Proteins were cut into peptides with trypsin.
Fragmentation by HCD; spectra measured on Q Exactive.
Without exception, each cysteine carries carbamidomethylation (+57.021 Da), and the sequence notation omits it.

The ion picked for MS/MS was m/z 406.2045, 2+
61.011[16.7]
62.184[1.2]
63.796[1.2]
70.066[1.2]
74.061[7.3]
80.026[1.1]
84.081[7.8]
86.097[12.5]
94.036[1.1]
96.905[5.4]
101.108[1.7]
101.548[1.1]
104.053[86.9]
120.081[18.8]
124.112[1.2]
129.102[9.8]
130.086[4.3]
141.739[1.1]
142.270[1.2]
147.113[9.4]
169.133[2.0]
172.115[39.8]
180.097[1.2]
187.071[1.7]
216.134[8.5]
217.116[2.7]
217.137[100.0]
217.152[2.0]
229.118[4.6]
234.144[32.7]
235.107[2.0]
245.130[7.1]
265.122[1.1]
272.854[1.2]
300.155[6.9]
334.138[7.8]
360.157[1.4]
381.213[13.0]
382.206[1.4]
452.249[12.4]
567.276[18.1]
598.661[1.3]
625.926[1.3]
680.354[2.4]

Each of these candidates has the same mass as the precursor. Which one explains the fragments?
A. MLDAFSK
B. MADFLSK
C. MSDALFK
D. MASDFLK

MLDAFSK (A).

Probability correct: 0.99
Fragment matches: imm. K-NH3 84.08, imm. L/I 86.10, imm. K 101.11, imm. M 104.05, imm. F 120.08, y_1-H2O 129.10, y_1-NH3 130.09, y_1 147.11, int. DA 187.07, y_2-H2O 216.13, y_2-NH3 217.12, a_2 217.14, int. LD 229.12, y_2 234.14, int. FS 235.11, b_2 245.13, int. LDA 300.16, int. DAF 334.14, b_3 360.16, y_3 381.21, y_4 452.25, y_5 567.28, y_6 680.35